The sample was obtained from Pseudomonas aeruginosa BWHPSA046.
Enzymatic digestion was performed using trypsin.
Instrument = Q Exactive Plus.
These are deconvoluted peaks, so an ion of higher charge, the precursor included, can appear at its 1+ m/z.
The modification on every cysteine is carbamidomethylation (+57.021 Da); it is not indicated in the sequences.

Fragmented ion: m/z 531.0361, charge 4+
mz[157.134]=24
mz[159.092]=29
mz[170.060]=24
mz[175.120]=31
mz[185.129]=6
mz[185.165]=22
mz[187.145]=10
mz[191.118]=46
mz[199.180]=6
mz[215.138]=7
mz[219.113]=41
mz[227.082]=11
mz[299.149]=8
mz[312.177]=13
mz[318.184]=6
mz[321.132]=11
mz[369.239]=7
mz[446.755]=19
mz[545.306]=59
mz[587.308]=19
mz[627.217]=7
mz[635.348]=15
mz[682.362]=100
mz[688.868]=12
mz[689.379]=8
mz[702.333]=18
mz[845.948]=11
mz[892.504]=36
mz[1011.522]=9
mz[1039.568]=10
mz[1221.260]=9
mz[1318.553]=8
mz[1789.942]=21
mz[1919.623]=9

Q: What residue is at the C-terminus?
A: Arginine, i.e. R.

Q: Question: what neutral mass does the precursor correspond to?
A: The m/z less the proton mass (1.00728), all multiplied by 4, is 2120.115 Da.

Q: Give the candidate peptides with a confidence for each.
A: FALVNEAHSLFPLHGLAER (very high, 99%)

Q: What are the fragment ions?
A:
682.362  y6
545.306  b5
191.118  a2
219.113  b2
892.504  y8
175.120  y1
157.134  int. AL-CO
1789.942  y16
446.755  y8++
688.868  y12++
845.948  y15++
1039.568  y9
185.129  int. AL

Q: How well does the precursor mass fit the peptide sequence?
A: The deviation from the calculated m/z of 531.0365 is -0.7 ppm.

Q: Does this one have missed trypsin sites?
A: Count: 0.

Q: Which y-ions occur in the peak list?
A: y1, y6, y8, y9, y12, y15 and y16.